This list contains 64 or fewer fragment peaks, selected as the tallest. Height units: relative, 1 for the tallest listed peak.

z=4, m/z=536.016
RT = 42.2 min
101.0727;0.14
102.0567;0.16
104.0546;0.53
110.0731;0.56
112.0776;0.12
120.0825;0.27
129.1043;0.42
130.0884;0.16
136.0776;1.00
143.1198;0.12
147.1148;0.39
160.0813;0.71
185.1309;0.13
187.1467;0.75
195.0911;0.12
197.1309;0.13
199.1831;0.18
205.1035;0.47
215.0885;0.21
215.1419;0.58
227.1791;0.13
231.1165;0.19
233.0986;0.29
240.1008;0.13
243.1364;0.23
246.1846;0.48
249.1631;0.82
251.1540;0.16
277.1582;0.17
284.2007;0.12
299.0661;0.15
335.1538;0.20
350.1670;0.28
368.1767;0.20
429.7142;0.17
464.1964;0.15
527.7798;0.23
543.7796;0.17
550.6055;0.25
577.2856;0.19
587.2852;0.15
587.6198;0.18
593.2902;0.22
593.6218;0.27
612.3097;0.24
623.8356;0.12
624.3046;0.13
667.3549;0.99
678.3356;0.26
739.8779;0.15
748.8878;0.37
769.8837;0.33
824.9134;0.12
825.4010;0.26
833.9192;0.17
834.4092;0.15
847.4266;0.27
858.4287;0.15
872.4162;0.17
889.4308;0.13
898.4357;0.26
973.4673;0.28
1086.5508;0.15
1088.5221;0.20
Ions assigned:
335.1538: y2
464.1964: y3
577.2856: y4
678.3356: y5
872.4162: y7
973.4673: y8
1086.5508: y9
543.7796: y9²⁺
612.3097: y10²⁺
769.8837: y13²⁺
833.9192: y14²⁺
898.4357: y15²⁺
233.0986: b2
824.9134: y14-H2O²⁺
825.4010: y14-NH3²⁺
889.4308: y15-H2O²⁺
215.0885: b2-H2O
205.1035: a2
101.0727: immonium Q
102.0567: immonium E
104.0546: immonium M
110.0731: immonium H
Best hit: MTLEQSDIHLTGHTIEC[Carbamidomethyl]R
Estimated confidence: high, 99%
Alternative assignments: nothing close
Mods: carbamidomethylation on C17
Matched intensity: 31%
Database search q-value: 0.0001
Protein match: Biotin carboxylase (RAK27_06110, A0AAW9JXJ6)
Organism: Carnobacterium maltaromaticum
Residues whose order the peaks leave open: M1-T2, S6-I8, G12-H13, C17-R18

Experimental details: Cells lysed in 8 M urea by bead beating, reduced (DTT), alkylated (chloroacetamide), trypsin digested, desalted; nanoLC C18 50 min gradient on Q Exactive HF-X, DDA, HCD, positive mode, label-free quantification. Recorded for this sample: material: bacterial cells; medium: meat simulation medium; time: exponential growth phase. Digest: trypsin. Acquisition: HCD on Q Exactive HF-X.